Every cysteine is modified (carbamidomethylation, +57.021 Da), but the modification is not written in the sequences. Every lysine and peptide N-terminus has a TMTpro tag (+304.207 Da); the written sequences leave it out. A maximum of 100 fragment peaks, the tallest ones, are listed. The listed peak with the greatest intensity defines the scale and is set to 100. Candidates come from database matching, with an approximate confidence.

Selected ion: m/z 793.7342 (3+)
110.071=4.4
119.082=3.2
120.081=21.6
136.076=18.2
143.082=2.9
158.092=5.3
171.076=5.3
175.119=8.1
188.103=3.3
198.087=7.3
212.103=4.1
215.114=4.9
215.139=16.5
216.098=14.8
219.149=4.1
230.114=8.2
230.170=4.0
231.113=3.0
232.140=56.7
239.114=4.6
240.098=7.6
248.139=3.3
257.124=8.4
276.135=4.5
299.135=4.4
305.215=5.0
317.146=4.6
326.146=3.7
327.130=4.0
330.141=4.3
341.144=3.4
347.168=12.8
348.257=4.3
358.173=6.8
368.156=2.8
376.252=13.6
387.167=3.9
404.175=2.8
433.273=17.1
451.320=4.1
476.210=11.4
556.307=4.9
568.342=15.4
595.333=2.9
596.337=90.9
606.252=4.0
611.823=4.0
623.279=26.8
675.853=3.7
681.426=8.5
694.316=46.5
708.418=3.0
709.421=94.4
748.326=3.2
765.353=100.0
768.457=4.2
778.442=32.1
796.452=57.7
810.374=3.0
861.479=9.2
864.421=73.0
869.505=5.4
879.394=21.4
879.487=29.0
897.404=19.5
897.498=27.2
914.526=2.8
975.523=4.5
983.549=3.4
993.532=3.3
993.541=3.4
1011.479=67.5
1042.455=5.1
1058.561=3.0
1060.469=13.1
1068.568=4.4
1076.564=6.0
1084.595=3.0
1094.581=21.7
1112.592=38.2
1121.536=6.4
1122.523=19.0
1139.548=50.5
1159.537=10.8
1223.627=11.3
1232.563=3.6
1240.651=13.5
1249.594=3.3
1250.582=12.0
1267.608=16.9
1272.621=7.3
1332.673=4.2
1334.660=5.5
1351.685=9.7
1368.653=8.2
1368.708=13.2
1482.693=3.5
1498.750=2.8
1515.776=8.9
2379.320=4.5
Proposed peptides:
* AGYLSTNTQQFVAAFEDGR | almost certain
PTMs: only the fixed ones
Elemental formula: C99[13C]7H160N26[15N]2O34
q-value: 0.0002
Taxon: Rattus norvegicus
Measured neutral mass: 2378.181 Da
Stretches of unproven order: none
Fragment assignments: 120.081 imm F | 136.076 imm Y | 143.082 internal-AA | 158.092 y1-NH3 | 175.119 y1 | 188.103 internal-TN-CO | 198.087 internal-TN-H2O | 212.103 internal-TQ-H2O | 215.114 y2-NH3 | 216.098 internal-TN | 230.114 internal-TQ | 232.140 y2 | 248.139 internal-QF-CO | 257.124 internal-QQ | 276.135 internal-QF | 299.135 internal-TNT-H2O | 305.215 intact tag | 317.146 internal-TNT | 330.141 y3-NH3 | 347.168 y3 | 348.257 a1 | 358.173 internal-TQQ | 376.252 b1 | 404.175 internal-STNT | 433.273 b2 | 476.210 y4 | 568.342 a3 | 596.337 b3 | 606.252 y5-NH3 | 623.279 y5 | 681.426 a4 | 694.316 y6 | 709.421 b4 | 748.326 y7-NH3 | 765.353 y7 | 768.457 a5 | 778.442 b5-H2O | 796.452 b5 | 864.421 y8 | 869.505 a6 | 879.487 b6-H2O | 897.498 b6 | 993.532 b7-H2O | 1084.595 a8 | 1094.581 b8-H2O | 1112.592 b8 | 1121.536 y10-H2O | 1122.523 y10-NH3 | 1139.548 y10 | 1223.627 b9-NH3 | 1240.651 b9 | 1249.594 y11-H2O | 1250.582 y11-NH3 | 1267.608 y11 | 1351.685 b10-NH3 | 1368.653 y12 | 1368.708 b10 | 1482.693 y13 | 1498.750 b11-NH3 | 1515.776 b11

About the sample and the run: Taxon: Rattus norvegicus. The enzyme used for digestion was trypsin. The mass spectrometer used for acquisition was Q Exactive HF.